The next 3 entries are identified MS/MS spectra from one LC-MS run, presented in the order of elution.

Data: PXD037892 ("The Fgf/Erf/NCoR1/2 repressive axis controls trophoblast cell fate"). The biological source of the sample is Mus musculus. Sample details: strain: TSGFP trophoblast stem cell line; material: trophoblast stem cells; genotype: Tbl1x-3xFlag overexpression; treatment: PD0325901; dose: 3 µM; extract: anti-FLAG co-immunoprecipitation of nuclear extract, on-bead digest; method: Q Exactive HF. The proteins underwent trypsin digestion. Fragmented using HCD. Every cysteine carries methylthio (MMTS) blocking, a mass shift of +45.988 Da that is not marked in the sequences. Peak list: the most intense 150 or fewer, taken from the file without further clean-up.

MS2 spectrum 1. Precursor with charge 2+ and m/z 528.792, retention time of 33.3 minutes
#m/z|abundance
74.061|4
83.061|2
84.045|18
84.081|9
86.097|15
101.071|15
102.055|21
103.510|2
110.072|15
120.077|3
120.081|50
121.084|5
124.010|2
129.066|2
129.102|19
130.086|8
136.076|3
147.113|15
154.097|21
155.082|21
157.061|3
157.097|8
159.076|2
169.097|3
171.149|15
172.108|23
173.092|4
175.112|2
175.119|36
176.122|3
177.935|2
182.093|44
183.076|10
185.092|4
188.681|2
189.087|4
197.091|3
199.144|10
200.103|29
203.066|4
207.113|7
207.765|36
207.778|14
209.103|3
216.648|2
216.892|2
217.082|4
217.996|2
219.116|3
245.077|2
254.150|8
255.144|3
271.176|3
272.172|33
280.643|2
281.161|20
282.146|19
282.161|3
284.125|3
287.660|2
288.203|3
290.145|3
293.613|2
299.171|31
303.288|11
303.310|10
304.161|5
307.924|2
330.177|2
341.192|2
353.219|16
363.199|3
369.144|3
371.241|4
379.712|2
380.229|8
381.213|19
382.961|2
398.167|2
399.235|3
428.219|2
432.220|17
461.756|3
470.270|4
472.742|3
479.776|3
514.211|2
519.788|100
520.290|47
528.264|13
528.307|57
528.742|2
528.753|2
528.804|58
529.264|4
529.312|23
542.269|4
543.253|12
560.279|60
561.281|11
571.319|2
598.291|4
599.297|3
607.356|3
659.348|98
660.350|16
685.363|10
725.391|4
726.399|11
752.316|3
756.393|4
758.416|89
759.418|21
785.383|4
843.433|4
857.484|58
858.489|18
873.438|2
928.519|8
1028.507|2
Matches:
  QAVVVQQER (0.99)
PTMs: none | Calculated monoisotopic mass: 1055.5724 Da | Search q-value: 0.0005 | Termini: one end was not made by the enzyme
Explained peaks:
84.045  E-H2O immonium
101.071  a1
102.055  E immonium
171.149  internal-VV-CO
172.108  a2
175.119  y1
176.122  y1 isotope
182.093  b2-H2O
183.076  b2-NH3
199.144  internal-VV
200.103  b2
271.176  a3
280.643  y4^2+
281.161  b3-H2O
282.146  b3-NH3
299.171  b3
304.161  y2
330.177  y5^2+
379.712  y6^2+
380.229  b4-H2O
381.213  b4-NH3
432.220  y3
519.788  p-H2O^2+
520.290  p-H2O^2+ isotope
542.269  y4-H2O
543.253  y4-NH3
560.279  y4
561.281  y4 isotope
607.356  b6-H2O
659.348  y5
660.350  y5 isotope
758.416  y6
759.418  y6 isotope
857.484  y7
858.489  y7 isotope
928.519  y8

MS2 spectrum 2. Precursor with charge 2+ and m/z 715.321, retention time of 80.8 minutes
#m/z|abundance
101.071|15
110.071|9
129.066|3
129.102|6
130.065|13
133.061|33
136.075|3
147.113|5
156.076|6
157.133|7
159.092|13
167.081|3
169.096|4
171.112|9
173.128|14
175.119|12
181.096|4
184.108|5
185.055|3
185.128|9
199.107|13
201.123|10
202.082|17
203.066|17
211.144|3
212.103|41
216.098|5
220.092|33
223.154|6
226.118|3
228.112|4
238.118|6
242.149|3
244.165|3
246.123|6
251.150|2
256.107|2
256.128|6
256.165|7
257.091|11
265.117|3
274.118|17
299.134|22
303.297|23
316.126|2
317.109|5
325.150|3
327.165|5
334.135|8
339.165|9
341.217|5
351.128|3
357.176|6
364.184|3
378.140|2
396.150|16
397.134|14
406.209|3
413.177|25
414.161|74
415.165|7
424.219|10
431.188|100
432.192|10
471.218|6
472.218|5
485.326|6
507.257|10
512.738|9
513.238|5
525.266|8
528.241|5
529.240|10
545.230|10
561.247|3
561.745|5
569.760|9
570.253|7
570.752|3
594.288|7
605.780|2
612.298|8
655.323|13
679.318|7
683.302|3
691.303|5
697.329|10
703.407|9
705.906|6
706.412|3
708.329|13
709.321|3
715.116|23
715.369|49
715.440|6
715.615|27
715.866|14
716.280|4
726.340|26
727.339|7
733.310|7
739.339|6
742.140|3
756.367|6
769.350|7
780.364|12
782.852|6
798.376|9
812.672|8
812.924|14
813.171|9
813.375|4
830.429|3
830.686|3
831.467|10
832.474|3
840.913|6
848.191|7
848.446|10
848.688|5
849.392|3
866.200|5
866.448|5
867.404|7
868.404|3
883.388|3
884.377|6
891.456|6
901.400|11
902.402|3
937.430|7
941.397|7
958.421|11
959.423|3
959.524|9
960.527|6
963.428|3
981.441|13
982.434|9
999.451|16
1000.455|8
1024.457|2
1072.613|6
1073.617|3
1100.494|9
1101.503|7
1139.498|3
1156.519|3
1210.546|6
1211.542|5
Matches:
  WSPTGPATSNPNSN (0.99)
PTMs: none | Calculated monoisotopic mass: 1428.6270 Da | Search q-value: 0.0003 | Termini: one end was not made by the enzyme
Explained peaks:
133.061  y1
159.092  W immonium
169.096  internal-PA
171.112  internal-PT-CO
181.096  internal-PT-H2O
184.108  internal-NP-CO
199.107  internal-PT
202.082  y2-H2O
203.066  y2-NH3
212.103  internal-NP
220.092  y2
226.118  internal-GPA
238.118  internal-PTG-H2O
246.123  a2
256.107  b2-H2O
256.128  internal-PTG
274.118  b2
299.134  internal-SNP
316.126  y3-H2O
317.109  y3-NH3
327.165  internal-TGPA
334.135  y3
357.176  internal-PATS
413.177  y4-H2O
414.161  y4-NH3
415.165  y4-NH3 isotope
424.219  internal-PTGPA
431.188  y4
432.192  y4 isotope
471.218  internal-PATSN
525.266  internal-PTGPAT
529.240  b5
545.230  y5
679.318  b7-H2O
697.329  b7
733.310  y7
780.364  b8-H2O
798.376  b8
867.404  b9-H2O
868.404  b9-H2O isotope
883.388  y9-H2O
884.377  y9-NH3
901.400  y9
902.402  y9 isotope
941.397  y10-NH3
958.421  y10
959.423  y10 isotope
981.441  b10-H2O
999.451  b10
1000.455  b10 isotope
1139.498  y12-NH3
1156.519  y12
1210.546  b12
1211.542  b12 isotope

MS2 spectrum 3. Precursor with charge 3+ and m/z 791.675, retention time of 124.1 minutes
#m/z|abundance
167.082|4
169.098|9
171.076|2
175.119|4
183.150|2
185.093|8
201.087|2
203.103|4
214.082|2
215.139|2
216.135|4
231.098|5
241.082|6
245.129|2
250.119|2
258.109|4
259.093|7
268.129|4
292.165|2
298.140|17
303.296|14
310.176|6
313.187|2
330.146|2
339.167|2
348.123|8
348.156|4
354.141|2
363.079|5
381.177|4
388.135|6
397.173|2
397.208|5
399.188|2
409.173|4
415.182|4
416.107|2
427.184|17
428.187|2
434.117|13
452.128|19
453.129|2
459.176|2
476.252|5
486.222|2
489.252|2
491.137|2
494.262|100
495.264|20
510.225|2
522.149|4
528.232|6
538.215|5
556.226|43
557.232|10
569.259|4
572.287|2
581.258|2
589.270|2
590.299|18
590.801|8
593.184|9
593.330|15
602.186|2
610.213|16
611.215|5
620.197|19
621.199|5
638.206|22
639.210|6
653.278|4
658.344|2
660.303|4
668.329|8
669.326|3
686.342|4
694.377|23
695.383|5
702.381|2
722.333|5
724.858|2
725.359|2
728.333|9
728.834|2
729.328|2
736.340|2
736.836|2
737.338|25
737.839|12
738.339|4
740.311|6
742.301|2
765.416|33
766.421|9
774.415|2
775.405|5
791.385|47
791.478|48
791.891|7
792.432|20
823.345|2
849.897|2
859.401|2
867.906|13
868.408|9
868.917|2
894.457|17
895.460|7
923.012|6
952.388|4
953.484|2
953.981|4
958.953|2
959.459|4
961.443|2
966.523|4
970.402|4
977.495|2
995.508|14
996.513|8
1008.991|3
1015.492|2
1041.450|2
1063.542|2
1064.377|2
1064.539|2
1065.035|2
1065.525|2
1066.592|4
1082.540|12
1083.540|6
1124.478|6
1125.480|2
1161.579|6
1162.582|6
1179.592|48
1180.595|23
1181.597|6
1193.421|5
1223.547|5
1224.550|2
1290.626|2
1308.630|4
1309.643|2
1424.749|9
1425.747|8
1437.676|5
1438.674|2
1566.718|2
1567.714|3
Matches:
  SGSCAWPAEEEPSTEATVPSYK isolated at M+1 (0.99)
PTMs: only the fixed ones | Calculated monoisotopic mass: 2370.9984 Da | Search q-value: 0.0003
Explained peaks:
167.082  internal-PS-H2O
169.098  internal-PA
185.093  internal-PS
201.087  internal-AE
203.103  internal-TE-CO
214.082  b3-H2O
231.098  internal-TE
241.082  internal-EE-H2O
259.093  internal-EE
292.165  y2-H2O
298.140  internal-PAE
310.176  y2
330.146  internal-PSY-H2O
348.156  internal-PSY
363.079  b4-H2O
388.135  internal-EEE
397.208  y3
415.182  internal-EPST
427.184  internal-PAEE
428.187  internal-PAEE isotope
434.117  b5-H2O
452.128  b5
453.129  b5 isotope
459.176  internal-AEEE
476.252  y4-H2O
486.222  internal-PSTEA
489.252  y9-H2O^2+
494.262  y4
495.264  y4 isotope
556.226  internal-PAEEE
557.232  internal-PAEEE isotope
590.299  y11^2+
590.801  y11^2+ isotope
593.330  y5
610.213  a6
611.215  a6 isotope
620.197  b6-H2O
621.199  b6-H2O isotope
638.206  b6
639.210  b6 isotope
653.278  internal-PAEEEP
694.377  y6
695.383  y6 isotope
765.416  y7
766.421  y7 isotope
859.401  y16-NH3^2+
867.906  y16^2+
868.408  y16^2+ isotope
868.917  y16^2+ 2nd isotope
894.457  y8
895.460  y8 isotope
977.495  y9-H2O
995.508  y9
996.513  y9 isotope
1064.377  b10
1082.540  y10
1083.540  y10 isotope
1161.579  y11-H2O
1162.582  y11-H2O isotope
1179.592  y11
1180.595  y11 isotope
1181.597  y11 2nd isotope
1193.421  b11
1290.626  y12-H2O
1308.630  y12
1309.643  y12 isotope
1437.676  y13
1438.674  y13 isotope
1566.718  y14
1567.714  y14 isotope